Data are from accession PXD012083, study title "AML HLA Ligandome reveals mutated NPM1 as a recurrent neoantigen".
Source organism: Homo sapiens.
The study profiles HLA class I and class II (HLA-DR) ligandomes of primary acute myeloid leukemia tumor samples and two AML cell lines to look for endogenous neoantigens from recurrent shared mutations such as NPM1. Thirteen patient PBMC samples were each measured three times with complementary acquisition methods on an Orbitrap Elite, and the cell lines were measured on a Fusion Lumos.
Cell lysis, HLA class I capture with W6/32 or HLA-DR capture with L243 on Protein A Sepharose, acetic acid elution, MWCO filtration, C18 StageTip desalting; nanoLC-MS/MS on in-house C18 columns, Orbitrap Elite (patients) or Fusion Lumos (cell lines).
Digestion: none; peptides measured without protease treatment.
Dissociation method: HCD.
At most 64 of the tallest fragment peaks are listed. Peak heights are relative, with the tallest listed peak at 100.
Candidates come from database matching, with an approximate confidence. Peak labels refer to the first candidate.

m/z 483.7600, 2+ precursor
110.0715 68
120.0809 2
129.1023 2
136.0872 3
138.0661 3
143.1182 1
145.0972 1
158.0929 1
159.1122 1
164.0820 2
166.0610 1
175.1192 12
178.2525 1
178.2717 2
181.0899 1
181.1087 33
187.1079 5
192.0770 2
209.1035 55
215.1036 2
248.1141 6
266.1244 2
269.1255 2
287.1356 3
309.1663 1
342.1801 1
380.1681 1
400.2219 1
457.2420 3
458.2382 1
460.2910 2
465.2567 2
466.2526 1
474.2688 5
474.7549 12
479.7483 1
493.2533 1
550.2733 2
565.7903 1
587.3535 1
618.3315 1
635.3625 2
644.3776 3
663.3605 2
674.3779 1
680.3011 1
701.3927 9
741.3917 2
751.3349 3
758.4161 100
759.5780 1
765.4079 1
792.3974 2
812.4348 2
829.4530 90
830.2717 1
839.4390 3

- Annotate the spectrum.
  y1+ +R = 175.1192, y4+ +GLE = 474.2688, y5+ +I = 587.3535, y6+ +G = 644.3776, y7+ +G = 701.3927, y8+ +G = 758.4161, y9+ +A = 829.4530, b2+ +HA = 209.1035, b3+ +G = 266.1244, b5+ +GG = 380.1681, b6+ +I = 493.2533, b7+ +G = 550.2733, b8+ +L = 663.3605, b9+ +E = 792.3974, y1-NH3+ = 158.0929, y2-NH3+ = 287.1356, y3-NH3+ = 400.2219, y4-NH3+ = 457.2420, y8-NH3+ = 741.3917, y9-NH3+ = 812.4348, b3-H2O+ = 248.1141, a2+ = 181.1087, a6+ = 465.2567, a8+ = 635.3625, p-H2O++ = 474.7549, Imm-H = 110.0715

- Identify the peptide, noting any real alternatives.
  HAGGGIGLER
P(correct): 99%
Other candidates: n/a